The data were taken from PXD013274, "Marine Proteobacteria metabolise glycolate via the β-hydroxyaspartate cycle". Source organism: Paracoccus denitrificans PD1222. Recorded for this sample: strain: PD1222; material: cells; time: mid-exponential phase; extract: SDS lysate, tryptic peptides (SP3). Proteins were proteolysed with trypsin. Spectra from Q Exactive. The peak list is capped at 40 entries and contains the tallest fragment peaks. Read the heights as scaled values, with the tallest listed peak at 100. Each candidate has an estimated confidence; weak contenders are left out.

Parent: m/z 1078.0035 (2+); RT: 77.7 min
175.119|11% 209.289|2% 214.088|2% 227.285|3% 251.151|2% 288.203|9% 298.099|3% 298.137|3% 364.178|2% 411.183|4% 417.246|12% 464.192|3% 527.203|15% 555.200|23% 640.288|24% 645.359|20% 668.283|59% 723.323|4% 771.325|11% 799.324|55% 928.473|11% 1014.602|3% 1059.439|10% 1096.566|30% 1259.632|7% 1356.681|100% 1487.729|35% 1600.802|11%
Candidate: AGEC(cam)HLMPYPAPADLDEIR - confident
Chemical formula: C93H143N25O30S2
Precursor error: +2.3 ppm
Explained intensity: 95%
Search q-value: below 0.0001
From protein: Extracellular solute-binding protein, family 5 (Pden_1671, A1B2M4)
Position in protein: 260-278
Protein's organism: Paracoccus denitrificans
Observed mass: 2153.992 Da
Stretches of unproven order: A1-H5, P10-A11, P12-D14, L15-D16
Peak assignments: y1 175.119 | int(HL) 251.151 | y2 288.203 | int(C(cam)H) 298.099 | int(C(cam)HL) 411.183 | y3 417.246 | a5 527.203 | b5 555.200 | a6 640.288 | y5 645.359 | b6 668.283 | a7 771.325 | b7 799.324 | y8 928.473 | b9 1059.439 | y10 1096.566 | y11 1259.632 | y12 1356.681 | y13 1487.729 | y14 1600.802